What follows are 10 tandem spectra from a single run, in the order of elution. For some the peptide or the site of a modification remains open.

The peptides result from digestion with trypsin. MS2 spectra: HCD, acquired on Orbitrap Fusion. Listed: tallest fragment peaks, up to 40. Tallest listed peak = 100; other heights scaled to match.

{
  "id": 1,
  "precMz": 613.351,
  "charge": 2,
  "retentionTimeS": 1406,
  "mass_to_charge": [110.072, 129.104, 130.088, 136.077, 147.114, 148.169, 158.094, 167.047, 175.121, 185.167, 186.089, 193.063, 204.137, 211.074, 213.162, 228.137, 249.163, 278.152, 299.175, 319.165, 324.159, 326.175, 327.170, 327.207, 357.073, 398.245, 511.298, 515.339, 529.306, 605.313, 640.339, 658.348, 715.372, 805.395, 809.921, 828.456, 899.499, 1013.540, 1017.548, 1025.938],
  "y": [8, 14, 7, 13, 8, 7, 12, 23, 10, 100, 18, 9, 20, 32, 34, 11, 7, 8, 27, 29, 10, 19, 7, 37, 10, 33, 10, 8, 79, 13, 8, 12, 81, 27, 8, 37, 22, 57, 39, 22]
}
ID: VINALGEPIDGK
How sure: 99%
Alternatives: -
PTMs: none
Cleavages seen: 9 of 11
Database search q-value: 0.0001
Matched peaks: 147.114 y1 +K, 204.137 y2 +G, 319.165 y3 +D, 529.306 y5 +PI, 658.348 y6 +E, 715.372 y7 +G, 828.456 y8 +L, 899.499 y9 +A, 1013.540 y10 +N, 213.162 b2 +VI, 327.207 b3 +N, 398.245 b4 +A, 129.104 y1-H2O, 130.088 y1-NH3, 511.298 y5-H2O, 640.339 y6-H2O, 185.167 a2, 158.094 int. NA-CO, 186.089 int. NA, 228.137 int. IN, 299.175 int. INA, 326.175 int. PID

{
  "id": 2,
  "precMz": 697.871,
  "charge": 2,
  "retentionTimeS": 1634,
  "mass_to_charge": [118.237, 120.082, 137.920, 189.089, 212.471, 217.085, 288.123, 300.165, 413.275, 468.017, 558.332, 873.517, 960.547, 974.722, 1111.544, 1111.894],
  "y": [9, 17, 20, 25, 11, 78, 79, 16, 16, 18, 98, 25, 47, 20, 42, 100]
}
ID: SEAFSTTLPSQVK
How sure: 90%
Alternatives: -
PTMs: none
Cleavages seen: 5 of 12
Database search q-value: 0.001
Matched peaks: 558.332 y5, 873.517 y8 +TTL, 960.547 y9 +S, 217.085 b2 +SE, 288.123 b3 +A, 189.089 a2, 120.082 imm(F)

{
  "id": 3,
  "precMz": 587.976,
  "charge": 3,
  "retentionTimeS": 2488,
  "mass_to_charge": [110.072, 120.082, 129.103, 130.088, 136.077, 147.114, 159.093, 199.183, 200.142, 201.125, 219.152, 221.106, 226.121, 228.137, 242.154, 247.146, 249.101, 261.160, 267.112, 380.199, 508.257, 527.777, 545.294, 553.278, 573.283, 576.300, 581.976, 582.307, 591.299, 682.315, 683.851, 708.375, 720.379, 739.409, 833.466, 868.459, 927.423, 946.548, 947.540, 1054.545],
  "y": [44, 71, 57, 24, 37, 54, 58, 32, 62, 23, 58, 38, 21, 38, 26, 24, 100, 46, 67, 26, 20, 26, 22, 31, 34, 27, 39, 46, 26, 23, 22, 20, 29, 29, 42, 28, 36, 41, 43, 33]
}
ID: EHLQTVWEDHLINK
How sure: 99%
Alternatives: -
PTMs: none
Cleavages seen: 8 of 13
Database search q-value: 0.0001
Matched peaks: 147.114 y1 +K, 261.160 y2 +N, 739.409 y6, 868.459 y7 +E, 1054.545 y8 +W, 527.777 y8 2+, 267.112 b2 +EH, 380.199 b3 +L, 508.257 b4 +Q, 708.375 b6 +TV, 129.103 y1-H2O, 130.088 y1-NH3, 249.101 b2-H2O, 591.299 b5-H2O, 581.976 p-H2O 3+, 582.307 p-NH3 3+, 200.142 int. IN-CO, 201.125 int. TV, 228.137 int. IN, 242.154 int. LQ, 110.072 imm(H), 159.093 imm(W)

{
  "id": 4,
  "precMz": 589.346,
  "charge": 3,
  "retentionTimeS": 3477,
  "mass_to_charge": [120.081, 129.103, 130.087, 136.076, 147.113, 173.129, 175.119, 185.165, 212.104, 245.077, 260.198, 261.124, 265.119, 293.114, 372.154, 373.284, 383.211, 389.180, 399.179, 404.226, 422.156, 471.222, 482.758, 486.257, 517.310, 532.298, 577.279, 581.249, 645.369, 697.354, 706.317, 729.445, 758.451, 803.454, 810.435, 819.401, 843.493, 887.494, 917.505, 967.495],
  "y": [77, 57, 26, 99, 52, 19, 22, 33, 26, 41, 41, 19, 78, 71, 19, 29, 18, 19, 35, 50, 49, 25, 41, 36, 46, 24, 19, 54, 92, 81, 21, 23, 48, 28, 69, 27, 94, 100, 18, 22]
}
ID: LKEDPNLLNEQVILK
How sure: 99%
Alternatives: -
PTMs: none
Cleavages seen: 8 of 14
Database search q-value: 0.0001
Matched peaks: 147.113 y1 +K, 260.198 y2 +L, 373.284 y3 +I, 729.445 y6 +EQV, 843.493 y7 +N, 486.257 b4, 697.354 b6 +PN, 810.435 b7 +L, 129.103 y1-H2O, 130.087 y1-NH3, 372.154 int. NEQ, 471.222 int. NEQV

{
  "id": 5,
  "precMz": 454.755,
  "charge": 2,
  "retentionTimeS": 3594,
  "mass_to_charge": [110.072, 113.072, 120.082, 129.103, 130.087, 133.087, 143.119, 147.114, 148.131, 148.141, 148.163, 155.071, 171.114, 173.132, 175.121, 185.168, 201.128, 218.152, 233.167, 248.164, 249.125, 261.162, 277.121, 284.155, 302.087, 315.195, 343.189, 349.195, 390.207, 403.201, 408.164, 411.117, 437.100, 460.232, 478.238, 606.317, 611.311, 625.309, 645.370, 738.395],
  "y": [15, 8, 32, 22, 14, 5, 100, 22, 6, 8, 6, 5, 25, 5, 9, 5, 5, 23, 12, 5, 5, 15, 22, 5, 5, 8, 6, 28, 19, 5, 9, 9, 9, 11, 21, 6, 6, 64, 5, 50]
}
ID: GLLFEMAK
How sure: 99%
Alternatives: -
PTMs: none
Cleavages seen: 6 of 7
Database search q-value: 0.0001
Matched peaks: 147.114 y1 +K, 218.152 y2 +A, 349.195 y3 +M, 478.238 y4 +E, 625.309 y5 +F, 738.395 y6 +L, 171.114 b2 +GL, 129.103 y1-H2O, 130.087 y1-NH3, 201.128 y2-NH3, 460.232 y4-H2O, 143.119 a2, 233.167 int. LF-CO, 249.125 int. FE-CO, 261.162 int. LF, 277.121 int. FE, 390.207 int. LFE, 408.164 int. FEM, 120.082 imm(F)

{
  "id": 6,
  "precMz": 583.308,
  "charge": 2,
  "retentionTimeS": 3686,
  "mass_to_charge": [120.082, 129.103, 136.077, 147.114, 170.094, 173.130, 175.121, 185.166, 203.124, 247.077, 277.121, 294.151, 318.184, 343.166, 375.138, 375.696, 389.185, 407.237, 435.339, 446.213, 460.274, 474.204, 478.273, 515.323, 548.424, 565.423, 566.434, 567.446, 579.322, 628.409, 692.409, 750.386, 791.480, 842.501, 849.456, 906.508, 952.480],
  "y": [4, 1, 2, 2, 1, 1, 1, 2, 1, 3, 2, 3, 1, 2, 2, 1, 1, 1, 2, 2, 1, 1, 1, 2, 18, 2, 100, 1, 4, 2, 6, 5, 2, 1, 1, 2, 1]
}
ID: GAMDVITAIM[Oxidation]K
How sure: 90%
Alternatives: -
PTMs: oxidation on M10
Cleavages seen: 8 of 10
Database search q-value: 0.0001
Matched peaks: 147.114 y1 +K, 294.151 y2 +M[Oxidation], 407.237 y3 +I, 478.273 y4 +A, 579.322 y5 +T, 692.409 y6 +I, 791.480 y7 +V, 906.508 y8 +D, 375.138 b4, 474.204 b5 +V, 129.103 y1-H2O, 277.121 y2-NH3, 515.323 y5-CH4SO, 628.409 y6-CH4SO, 842.501 y8-CH4SO, 446.213 a5

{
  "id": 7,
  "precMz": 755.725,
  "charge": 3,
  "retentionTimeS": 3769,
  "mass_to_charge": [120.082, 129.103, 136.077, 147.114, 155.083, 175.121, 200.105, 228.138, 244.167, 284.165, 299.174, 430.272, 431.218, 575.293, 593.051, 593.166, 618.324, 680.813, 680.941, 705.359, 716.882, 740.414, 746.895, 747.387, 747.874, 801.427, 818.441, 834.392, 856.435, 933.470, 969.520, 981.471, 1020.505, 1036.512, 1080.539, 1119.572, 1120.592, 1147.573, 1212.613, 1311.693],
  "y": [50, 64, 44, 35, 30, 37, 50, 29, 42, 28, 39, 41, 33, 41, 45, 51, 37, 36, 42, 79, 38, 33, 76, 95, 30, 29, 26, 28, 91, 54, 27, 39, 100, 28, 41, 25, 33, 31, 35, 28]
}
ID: KPSEAGYQATLVSDISSVQER
How sure: 90%
Alternatives: -
PTMs: none
Cleavages seen: 7 of 20
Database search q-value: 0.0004
Matched peaks: 175.121 y1 +R, 618.324 y5, 705.359 y6 +S, 818.441 y7 +I, 933.470 y8 +D, 1020.505 y9 +S, 1119.572 y10 +V, 136.077 imm(Y)

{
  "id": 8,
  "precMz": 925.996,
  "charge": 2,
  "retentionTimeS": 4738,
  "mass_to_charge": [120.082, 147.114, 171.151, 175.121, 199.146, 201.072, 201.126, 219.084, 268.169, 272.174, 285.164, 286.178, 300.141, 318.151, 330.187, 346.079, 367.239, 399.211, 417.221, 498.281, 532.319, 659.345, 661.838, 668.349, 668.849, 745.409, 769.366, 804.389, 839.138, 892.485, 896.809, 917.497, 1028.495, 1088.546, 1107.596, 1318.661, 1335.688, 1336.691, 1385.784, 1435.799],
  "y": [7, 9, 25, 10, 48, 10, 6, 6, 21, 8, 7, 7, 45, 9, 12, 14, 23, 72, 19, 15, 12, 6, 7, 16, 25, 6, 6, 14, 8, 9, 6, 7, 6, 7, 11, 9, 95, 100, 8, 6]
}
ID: VVMSVPMTNFNVNAVTK
How sure: 90%
Alternatives: -
PTMs: none
Cleavages seen: 8 of 16
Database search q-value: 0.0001
Matched peaks: 147.114 y1 +K, 532.319 y5, 892.485 y8 +FNV, 1107.596 y10 +TN, 1335.688 y12 +PM, 668.349 y12 2+, 199.146 b2 +VV, 330.187 b3 +M, 417.221 b4 +S, 1318.661 y12-NH3, 659.345 y12-H2O 2+, 399.211 b4-H2O, 498.281 b5-H2O, 1088.546 b10-H2O, 171.151 a2, 201.072 int. MS-H2O, 201.126 int. VT, 219.084 int. MS, 300.141 int. VMS-H2O, 318.151 int. VMS, 120.082 imm(F), 668.849 y12 2+ M+1, 1336.691 y12 M+1

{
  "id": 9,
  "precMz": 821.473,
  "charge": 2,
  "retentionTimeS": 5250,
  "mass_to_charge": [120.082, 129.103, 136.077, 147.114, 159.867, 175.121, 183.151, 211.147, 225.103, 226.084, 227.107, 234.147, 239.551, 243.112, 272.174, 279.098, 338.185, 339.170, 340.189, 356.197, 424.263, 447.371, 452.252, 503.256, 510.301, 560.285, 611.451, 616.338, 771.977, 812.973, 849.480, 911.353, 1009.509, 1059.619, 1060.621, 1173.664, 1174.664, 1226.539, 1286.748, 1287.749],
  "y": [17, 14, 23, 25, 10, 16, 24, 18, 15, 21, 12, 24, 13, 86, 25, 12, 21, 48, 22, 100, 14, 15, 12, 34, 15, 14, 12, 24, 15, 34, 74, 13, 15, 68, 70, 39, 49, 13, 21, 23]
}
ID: QNLINPIPLEYISK
How sure: 99%
Alternatives: -
PTMs: none
Cleavages seen: 8 of 13
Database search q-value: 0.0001
Matched peaks: 147.114 y1 +K, 234.147 y2 +S, 510.301 y4 +YI, 849.480 y7 +PLE, 1059.619 y9 +PI, 1173.664 y10 +N, 1286.748 y11 +I, 243.112 b2 +QN, 356.197 b3 +L, 129.103 y1-H2O, 225.103 b2-H2O, 226.084 b2-NH3, 338.185 b3-H2O, 339.170 b3-NH3, 452.252 b4-NH3, 183.151 int. PI-CO, 211.147 int. PI, 340.189 int. PLE, 503.256 int. PLEY, 616.338 int. PLEYI, 136.077 imm(Y), 1060.621 y9 M+1, 1174.664 y10 M+1, 1287.749 y11 M+1

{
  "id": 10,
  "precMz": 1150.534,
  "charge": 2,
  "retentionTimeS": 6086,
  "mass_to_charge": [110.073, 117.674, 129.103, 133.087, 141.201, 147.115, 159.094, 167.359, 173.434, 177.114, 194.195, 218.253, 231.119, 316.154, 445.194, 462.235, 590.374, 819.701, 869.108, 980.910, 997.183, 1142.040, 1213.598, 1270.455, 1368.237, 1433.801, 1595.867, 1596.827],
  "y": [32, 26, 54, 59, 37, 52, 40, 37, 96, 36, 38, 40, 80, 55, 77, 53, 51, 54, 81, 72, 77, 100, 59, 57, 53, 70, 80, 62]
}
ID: VMLFNHEVQDFDFTDWEK
How sure: 60%
Alternatives: -
Matched peaks: 147.115 y1 +K, 462.235 y3 +WE, 231.119 b2 +VM, 129.103 y1-H2O, 110.073 imm(H), 159.094 imm(W)